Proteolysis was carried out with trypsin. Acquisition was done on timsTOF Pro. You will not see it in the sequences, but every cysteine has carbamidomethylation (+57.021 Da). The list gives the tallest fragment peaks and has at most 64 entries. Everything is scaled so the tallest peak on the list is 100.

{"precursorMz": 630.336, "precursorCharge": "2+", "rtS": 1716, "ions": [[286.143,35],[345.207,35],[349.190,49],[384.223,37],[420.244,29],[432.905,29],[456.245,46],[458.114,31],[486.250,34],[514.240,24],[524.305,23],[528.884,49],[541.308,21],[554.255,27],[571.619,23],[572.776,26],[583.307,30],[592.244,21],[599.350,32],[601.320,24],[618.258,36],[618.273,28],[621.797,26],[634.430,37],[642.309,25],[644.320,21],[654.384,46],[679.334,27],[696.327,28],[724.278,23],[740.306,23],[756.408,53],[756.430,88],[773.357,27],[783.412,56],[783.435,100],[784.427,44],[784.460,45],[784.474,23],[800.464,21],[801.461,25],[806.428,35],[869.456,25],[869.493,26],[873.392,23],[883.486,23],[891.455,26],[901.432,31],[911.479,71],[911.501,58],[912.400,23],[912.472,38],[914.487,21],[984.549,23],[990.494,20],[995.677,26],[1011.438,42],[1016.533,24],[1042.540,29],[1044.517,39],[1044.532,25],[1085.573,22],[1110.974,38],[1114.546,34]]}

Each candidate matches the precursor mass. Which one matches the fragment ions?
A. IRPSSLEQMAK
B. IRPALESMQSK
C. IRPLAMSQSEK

Candidate A: IRPSSLEQMAK. Per candidate, the matched b and y ions number 8 for A, 2 for B and 2 for C.

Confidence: very high, 99%
Labelled peaks:
b(7)	783.435
b(8)	911.501
y(3)	349.190
b(8)^2	456.245
b(6)	654.384
b(9)	1042.540
b(5)	541.308
y(9)	990.494